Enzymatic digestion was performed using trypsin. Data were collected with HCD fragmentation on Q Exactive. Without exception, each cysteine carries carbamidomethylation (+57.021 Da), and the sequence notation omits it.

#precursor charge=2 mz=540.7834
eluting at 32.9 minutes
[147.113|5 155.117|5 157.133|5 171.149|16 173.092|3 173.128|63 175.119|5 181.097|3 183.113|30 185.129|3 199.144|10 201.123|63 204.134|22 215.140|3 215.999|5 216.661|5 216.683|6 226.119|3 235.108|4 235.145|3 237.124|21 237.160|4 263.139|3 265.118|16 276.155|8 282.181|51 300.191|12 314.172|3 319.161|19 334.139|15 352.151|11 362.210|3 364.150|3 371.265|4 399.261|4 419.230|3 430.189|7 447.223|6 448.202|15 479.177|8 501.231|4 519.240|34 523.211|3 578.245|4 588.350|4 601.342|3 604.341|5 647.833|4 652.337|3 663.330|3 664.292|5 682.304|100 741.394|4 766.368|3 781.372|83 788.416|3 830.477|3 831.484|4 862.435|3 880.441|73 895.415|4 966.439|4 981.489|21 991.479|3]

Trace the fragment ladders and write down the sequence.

The precursor sits at m/z 540.7834 with charge 2+, so the neutral mass is 1079.552 Da.

y ions: C-terminus first, starting mass water plus a proton (19.018):
y1 147.113: +128.095 = K
y2 204.134: +57.021 = G
y3 319.161: +115.027 = D
y4 448.202: +129.041 = E
y5 519.240: +71.038 = A
y6 682.304: +163.064 = Y
y7 781.372: +99.068 = V
y8 880.441: +99.069 = V
y9 981.489: +101.048 = T
From the end of the y ladder to the whole peptide (MH+): 99.07 = V

b series, read from the N-terminus, starting from a proton (1.007):
b2 201.123: +200.116 = a mass that would fit L/I + S, or T + V
b3 300.191: +99.068 = V
b4 399.261: +99.070 = V

The sequence assigned to this spectrum is VTVVYAEDGK, and its computed mass is 1079.550 Da.

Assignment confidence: 99%
Ion assignments: 147.113 y1, 171.149 internal VV-CO, 173.128 a2, 183.113 b2-H2O, 199.144 internal VV, 201.123 b2, 204.134 y2, 235.108 internal YA, 235.145 internal VY-CO, 263.139 internal VY, 282.181 b3-H2O, 300.191 b3, 319.161 y3, 362.210 internal VVY, 364.150 internal YAE, 371.265 a4, 399.261 b4, 430.189 y4-H2O, 448.202 y4, 479.177 internal YAED, 501.231 y5-H2O, 519.240 y5, 664.292 y6-H2O, 682.304 y6, 781.372 y7, 862.435 y8-H2O, 880.441 y8, 981.489 y9